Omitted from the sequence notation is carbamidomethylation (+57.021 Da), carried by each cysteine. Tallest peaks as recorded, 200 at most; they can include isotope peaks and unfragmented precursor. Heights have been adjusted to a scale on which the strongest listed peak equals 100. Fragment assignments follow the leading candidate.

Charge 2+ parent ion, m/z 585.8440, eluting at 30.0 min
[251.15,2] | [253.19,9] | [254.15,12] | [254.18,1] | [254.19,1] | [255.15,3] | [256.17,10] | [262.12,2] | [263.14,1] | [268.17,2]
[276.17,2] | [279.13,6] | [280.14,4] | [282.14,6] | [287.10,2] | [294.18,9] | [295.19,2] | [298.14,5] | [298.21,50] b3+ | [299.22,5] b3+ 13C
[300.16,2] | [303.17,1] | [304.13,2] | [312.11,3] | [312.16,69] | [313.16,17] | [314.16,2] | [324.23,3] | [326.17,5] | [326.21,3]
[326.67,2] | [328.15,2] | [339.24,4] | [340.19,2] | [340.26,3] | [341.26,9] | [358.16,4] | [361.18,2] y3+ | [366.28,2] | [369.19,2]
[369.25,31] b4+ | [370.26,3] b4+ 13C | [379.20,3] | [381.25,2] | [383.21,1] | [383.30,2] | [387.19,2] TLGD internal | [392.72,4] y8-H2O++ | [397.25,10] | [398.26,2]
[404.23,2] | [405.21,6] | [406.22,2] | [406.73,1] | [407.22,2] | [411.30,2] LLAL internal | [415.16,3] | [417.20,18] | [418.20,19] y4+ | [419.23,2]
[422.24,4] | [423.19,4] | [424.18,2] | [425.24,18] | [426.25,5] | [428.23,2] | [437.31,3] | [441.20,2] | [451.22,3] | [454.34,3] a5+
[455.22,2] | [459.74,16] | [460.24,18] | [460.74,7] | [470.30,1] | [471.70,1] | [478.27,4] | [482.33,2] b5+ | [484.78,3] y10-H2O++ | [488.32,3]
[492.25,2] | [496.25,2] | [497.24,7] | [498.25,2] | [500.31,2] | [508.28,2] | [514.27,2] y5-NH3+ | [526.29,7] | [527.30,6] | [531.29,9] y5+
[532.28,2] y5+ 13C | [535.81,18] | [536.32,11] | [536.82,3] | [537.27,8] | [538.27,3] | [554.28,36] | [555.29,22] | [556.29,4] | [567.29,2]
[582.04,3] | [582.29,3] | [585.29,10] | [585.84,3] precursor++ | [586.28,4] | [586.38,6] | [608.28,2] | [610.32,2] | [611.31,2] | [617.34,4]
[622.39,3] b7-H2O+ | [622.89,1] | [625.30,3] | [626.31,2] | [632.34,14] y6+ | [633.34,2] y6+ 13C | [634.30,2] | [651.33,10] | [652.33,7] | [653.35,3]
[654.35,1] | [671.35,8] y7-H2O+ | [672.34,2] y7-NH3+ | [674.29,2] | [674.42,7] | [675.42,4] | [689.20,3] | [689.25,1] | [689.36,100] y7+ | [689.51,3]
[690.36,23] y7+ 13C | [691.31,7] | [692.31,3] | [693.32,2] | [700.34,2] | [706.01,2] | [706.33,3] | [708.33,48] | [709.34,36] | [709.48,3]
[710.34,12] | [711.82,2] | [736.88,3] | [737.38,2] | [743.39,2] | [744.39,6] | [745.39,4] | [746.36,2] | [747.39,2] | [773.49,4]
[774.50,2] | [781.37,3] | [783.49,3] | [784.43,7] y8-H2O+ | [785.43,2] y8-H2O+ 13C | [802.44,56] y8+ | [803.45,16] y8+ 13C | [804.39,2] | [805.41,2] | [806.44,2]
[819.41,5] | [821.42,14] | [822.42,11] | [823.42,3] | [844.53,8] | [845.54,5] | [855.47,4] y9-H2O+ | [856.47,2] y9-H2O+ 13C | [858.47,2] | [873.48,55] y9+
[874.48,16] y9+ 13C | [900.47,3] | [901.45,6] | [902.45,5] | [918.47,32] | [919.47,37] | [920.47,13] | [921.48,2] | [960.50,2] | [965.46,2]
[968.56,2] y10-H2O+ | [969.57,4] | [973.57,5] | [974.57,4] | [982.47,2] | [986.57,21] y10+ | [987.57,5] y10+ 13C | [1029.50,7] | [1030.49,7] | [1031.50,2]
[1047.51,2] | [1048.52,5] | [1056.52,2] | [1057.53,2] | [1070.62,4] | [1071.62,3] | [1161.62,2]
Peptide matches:
  ALLALGTLGDAR (prob. 99%)
Formula: C51H91N15O16
Monoisotopic mass: 1169.6768 Da
Bonds covered: 8 of 11
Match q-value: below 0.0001
Protein match: WD domain G-beta repeat/PBS lyase HEAT-like repeat protein (MXAN_0142, Q1DFZ8)
Residues: 1673-1684
Measured neutral mass: 1169.673 Da
Looks chimeric with: VPEAVSVLLSR (2+, m/z 585.35): b3+ 326.17, y4+ 488.32, y6+ 674.42, y7+ 773.49, y8+ 844.53, y9+ 973.57, y10+ 1070.62

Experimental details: The sample was prepared from Myxococcus xanthus DK 1622. Recorded for this sample: strain: DK1622 background; material: cells. Proteins were cut into peptides with trypsin. Recorded with HCD fragmentation (instrument: Orbitrap Exploris 480).